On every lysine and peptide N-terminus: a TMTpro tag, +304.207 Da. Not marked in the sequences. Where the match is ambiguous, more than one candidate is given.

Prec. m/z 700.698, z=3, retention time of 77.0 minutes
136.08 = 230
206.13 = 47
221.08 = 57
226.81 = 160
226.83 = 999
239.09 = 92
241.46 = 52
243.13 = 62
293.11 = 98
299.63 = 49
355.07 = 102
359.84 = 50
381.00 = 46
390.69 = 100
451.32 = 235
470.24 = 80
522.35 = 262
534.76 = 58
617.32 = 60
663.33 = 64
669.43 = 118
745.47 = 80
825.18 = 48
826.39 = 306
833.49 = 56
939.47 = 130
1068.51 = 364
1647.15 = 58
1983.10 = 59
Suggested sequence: NDT(+27.99)YLEYEAFAK
Confidence: probable
Modified residues: formylation on T3; Monoisotopic mass: 2099.0708 Da; Explained intensity: 45%; Bond coverage: 7 of 11; Observed mass: 2099.072 Da
Marked peaks: 136.08 (Y immonium), 243.13 (int(LE)), 293.11 (int(T(+27.99)Y)), 451.32 (y(1)), 522.35 (y(2)), 663.33 (b(3)), 669.43 (y(3)), 826.39 (b(4)), 939.47 (b(5)), 1068.51 (b(6))

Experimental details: Digestion: trypsin. Measured on Orbitrap Fusion Lumos.